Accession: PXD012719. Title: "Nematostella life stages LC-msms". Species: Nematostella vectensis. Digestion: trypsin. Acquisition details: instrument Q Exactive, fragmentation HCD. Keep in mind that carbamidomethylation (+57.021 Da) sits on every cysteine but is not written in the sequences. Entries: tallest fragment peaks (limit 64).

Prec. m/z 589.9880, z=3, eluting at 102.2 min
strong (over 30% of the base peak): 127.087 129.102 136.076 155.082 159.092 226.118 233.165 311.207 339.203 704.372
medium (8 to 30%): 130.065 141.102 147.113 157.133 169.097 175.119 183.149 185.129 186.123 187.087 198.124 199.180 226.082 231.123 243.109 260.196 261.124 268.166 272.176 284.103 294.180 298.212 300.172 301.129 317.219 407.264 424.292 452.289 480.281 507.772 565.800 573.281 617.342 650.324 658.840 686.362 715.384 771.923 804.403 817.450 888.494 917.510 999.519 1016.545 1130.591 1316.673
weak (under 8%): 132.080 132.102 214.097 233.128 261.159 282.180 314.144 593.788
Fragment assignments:
132.102  y1
260.196  y2
317.219  y3
480.281  y4
617.342  y5
704.372  y6
817.450  y7
888.494  y8
1016.545  y9
1130.591  y10
565.800  y10^2
1316.673  y11
658.840  y11^2
715.384  y12^2
771.923  y13^2
155.082  b2
226.118  b3
339.203  b4
452.289  b5
686.362  y6-H2O
999.519  y9-NH3
650.324  y11-NH3^2
127.087  a2
198.124  a3
311.207  a4
424.292  a5
141.102  internal PA-CO
157.133  internal AL-CO
169.097  internal PA
185.129  internal AL
186.123  internal GK
243.109  internal NQ
272.176  internal LW-CO
282.180  internal PAL
298.212  internal ALL
300.172  internal LW
301.129  internal WN
314.144  internal NQA
136.076  imm(Y)
159.092  imm(W)
Peptide candidates:
1. GPALLWNQALSHYGKI (99%)
Mods: none | Chemical formula: C83H126N22O21 | Calculated monoisotopic mass: 1766.9468 Da | Precursor mass error: -2.6 ppm | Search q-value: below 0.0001 | Protein match: ATP synthase YMF19-like N-terminal domain-containing protein (NEMVEDRAFT_v1g201160, A7RRS9) | Location: 62-77 | Measured neutral mass: 1766.942 Da | Order taken from the database: G1-P2